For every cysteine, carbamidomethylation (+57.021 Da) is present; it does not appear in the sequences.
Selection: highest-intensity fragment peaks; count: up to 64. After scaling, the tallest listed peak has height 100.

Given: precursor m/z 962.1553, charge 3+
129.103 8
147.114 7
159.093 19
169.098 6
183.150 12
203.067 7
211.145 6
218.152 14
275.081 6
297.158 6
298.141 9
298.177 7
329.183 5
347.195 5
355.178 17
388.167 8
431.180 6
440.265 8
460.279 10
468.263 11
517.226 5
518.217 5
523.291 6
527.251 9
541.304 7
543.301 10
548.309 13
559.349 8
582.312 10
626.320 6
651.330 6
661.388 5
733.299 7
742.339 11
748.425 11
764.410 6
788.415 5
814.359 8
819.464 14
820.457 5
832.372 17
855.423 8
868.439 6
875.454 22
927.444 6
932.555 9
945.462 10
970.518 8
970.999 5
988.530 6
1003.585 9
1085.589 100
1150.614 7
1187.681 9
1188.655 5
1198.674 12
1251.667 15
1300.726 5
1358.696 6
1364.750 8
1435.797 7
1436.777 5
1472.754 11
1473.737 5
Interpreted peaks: 1085.589 -> y10; 875.454 -> y8; 159.093 -> imm(W); 355.178 -> internal-PAW; 832.372 -> b8; 218.152 -> y2; 1198.674 -> y11; 183.150 -> internal-LP-CO; 742.339 -> internal-PAWLNC; 468.263 -> internal-LPAW; 1472.754 -> y13; 945.462 -> b9; 460.279 -> y4; 543.301 -> y10(2+); 298.141 -> b3-H2O; 527.251 -> internal-PISND; 129.103 -> y1-H2O; 814.359 -> b8-H2O; 388.167 -> internal-LNC; 559.349 -> y5; 970.518 -> y17(2+); 298.177 -> internal-PIS; 147.114 -> y1; 203.067 -> b2; 733.299 -> b7; 275.081 -> internal-NC; 988.530 -> y9; 626.320 -> internal-PISNDV; 1358.696 -> y12; 431.180 -> b4; 927.444 -> b9-H2O; 211.145 -> internal-LP; 169.098 -> internal-PA; 788.415 -> y7; 329.183 -> y3-H2O; 347.195 -> y3; 518.217 -> b5
Call: DSIDSSQVLPAWLNCLPISNDVLEAK 0.99
Precursor error: +4.0 ppm | Explained intensity: 68% | Bond coverage: 18 of 25 | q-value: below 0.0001 | Measured neutral mass: 2883.444 Da | Residues whose order the peaks leave open: D1-S2, I3-D4, S6-Q7, P10-L13, N20-D21

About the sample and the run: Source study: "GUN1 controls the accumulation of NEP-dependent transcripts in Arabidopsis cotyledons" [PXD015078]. The sample was taken from Arabidopsis thaliana. Soluble protein extracts from 6-day-old seedlings grown on plates with or without the plastid translation inhibitor lincomycin were analysed by DDA proteomics to find chloroplast transit peptide fragments. Wild type and gun1 mutants were compared; the runs here are wild type (Col-0) only. Sample details: strain: Col-0; genotype: wild type; material: seedlings (cotyledons); treatment: lincomycin; time: 6 days after sowing; extract: soluble protein fraction. Digest: trypsin. Instrument = Q Exactive.